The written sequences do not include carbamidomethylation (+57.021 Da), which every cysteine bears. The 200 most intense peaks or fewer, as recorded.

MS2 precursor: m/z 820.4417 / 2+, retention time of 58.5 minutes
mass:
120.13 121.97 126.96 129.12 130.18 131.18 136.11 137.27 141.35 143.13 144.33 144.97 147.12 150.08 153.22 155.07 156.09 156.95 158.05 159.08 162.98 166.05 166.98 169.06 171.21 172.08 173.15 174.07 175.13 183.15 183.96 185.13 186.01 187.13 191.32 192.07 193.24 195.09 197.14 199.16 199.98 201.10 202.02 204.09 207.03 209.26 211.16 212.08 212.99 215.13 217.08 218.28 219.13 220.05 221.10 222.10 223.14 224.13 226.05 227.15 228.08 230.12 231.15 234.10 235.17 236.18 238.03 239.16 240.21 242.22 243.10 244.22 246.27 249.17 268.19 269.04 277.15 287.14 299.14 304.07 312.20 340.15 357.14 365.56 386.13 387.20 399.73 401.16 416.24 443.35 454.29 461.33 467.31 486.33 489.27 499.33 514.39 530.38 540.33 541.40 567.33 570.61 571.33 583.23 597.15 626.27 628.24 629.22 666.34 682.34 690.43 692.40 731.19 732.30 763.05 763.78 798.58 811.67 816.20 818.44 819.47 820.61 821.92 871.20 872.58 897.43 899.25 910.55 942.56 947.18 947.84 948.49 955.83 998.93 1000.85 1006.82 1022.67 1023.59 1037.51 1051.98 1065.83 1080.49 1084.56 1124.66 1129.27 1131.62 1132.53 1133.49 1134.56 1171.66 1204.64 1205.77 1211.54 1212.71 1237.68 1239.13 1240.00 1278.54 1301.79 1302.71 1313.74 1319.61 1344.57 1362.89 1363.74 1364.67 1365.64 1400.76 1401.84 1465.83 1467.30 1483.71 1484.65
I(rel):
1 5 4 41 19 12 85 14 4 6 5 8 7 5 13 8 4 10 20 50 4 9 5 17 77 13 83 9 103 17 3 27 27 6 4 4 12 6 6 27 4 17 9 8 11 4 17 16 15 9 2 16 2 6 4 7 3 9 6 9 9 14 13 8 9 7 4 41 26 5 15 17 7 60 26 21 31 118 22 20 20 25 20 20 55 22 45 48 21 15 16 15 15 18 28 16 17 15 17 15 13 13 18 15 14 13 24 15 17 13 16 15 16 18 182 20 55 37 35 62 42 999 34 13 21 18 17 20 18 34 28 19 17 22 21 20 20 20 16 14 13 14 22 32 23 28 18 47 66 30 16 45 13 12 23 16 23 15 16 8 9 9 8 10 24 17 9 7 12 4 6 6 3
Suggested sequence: DGNVLTLELQRPER
Estimated confidence: 99%
Modifications: none
Formula: C69H118N22O24
Theoretical neutral mass: 1638.8689 Da
Backbone bonds with an ion: 9 of 13
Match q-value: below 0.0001
Taxon: Mycolicibacterium smegmatis
Measured neutral mass: 1638.869 Da
Order not shown by the fragments: T6-E8, L9-R11
Ion assignments:
- 763.05: y(13)++
- 287.14: b(3)
- 175.13: y(1)
- 173.15: b(2)
- 798.58: y(6)
- 386.13: b(4)
- 401.16: y(3)
- 811.67: prec-H2O++
- 1124.66: y(9)-NH3
- 1237.68: y(10)-NH3
- 910.55: y(7)-NH3
- 304.07: y(2)
- 571.33: y(9)++
- 540.33: y(4)-NH3
- 499.33: b(5)
- 583.23: b(6)-NH3
- 144.97: a(2)
- 155.07: b(2)-H2O
- 1465.83: b(13)

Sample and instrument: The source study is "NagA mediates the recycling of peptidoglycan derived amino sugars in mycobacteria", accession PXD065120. The specimen is from Mycolicibacterium smegmatis. Conditions of this sample: material: whole cells; medium: Middlebrook 7H9; time: mid-exponential phase (OD600 0.8); genotype: wild type. The digestion used trypsin. Instrument = Orbitrap Fusion. Fragment tolerance: 0.5 m/z.